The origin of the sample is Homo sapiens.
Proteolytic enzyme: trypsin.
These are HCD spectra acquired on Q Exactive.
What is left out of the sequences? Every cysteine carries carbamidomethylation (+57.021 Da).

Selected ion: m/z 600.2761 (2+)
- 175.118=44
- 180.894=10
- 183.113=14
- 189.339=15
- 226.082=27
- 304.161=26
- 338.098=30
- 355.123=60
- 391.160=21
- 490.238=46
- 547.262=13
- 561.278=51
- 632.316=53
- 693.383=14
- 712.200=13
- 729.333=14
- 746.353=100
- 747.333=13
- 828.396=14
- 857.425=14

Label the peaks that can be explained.
  175.118 y1
  304.161 y2
  490.238 y3
  561.278 y4
  632.316 y5
  746.353 y6
  226.082 b2
  355.123 b3
  729.333 y6-NH3
  828.396 y7-NH3
  338.098 b3-NH3

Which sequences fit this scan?
1. [Gln->pyro-Glu]-QNEVNAAWER - 99%

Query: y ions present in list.
y1, y2, y3, y4, y5 and y6.

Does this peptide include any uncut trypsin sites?
No missed cleavages.

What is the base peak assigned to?
m/z 746.353 is due to y6, that is, the last 6 residues (NAAWER), charge 1+.